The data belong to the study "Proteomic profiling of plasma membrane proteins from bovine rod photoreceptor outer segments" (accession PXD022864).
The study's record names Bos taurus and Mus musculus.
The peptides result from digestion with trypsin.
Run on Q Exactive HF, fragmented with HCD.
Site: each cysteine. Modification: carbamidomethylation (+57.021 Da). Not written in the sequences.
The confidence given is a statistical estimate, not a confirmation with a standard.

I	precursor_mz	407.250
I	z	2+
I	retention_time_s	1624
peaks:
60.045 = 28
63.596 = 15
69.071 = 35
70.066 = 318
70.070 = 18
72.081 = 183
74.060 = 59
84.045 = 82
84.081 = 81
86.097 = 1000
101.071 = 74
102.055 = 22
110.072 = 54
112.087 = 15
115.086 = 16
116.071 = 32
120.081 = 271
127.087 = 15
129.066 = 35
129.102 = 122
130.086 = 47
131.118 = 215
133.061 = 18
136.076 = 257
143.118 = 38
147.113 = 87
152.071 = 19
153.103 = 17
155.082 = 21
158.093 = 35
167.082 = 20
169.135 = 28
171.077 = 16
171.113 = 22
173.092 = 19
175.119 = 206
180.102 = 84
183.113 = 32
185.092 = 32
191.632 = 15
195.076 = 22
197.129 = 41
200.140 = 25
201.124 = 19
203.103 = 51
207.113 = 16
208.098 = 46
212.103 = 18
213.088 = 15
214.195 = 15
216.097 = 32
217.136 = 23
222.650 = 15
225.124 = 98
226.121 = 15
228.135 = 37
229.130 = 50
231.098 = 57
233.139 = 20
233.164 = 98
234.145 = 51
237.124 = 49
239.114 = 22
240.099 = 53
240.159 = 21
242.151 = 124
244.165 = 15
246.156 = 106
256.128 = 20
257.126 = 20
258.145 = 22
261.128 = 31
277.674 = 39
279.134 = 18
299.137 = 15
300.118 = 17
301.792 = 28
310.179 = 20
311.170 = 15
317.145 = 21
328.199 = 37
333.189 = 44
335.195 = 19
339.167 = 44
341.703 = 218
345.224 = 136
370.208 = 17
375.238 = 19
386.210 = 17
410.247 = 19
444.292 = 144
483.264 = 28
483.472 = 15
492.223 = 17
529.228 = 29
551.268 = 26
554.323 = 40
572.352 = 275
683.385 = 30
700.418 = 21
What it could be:
  LQQVVAR	possible
  IQQVVAR	possible
Explained peaks for the leading candidate: immonium L/I at 86.097; y5 at 572.352; y1 at 175.119; immonium V at 72.081; y4 at 444.292; y3 at 345.224; b2 at 242.151; y2 at 246.156; b2-NH3 at 225.124; immonium Q-NH3 at 84.045; immonium Q at 101.071; y2-NH3 at 229.130; y3-NH3 at 328.199; y1-NH3 at 158.093; y6-NH3 at 683.385; b3 at 370.208; immonium R-NH3 at 112.087; y4^2+ at 222.650